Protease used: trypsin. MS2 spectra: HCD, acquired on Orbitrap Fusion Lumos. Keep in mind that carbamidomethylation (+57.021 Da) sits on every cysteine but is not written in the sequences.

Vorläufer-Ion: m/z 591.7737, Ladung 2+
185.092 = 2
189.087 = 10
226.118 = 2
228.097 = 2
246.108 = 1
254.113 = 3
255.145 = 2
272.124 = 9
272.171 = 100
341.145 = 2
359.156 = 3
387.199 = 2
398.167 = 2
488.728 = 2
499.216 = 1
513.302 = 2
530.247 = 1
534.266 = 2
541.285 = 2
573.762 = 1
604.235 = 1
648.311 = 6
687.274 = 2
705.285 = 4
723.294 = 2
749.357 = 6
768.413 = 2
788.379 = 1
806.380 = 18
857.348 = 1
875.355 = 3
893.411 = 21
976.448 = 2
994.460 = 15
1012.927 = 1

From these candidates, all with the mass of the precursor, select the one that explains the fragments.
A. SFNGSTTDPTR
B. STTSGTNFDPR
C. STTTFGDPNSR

Answer: B, STTSGTNFDPR.

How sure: confident, 99%
Annotation: 272.17 y2 +PR, 387.20 y3 +D, 534.27 y4 +F, 648.31 y5 +N, 749.36 y6 +T, 806.38 y7 +G, 893.41 y8 +S, 994.46 y9 +T, 189.09 b2 +ST, 255.15 y2-NH3, 976.45 y9-H2O, 488.73 y9-H2O 2+, 272.12 b3-H2O, 359.16 b4-H2O, 228.10 int(TSG-H2O), 246.11 int(TSG)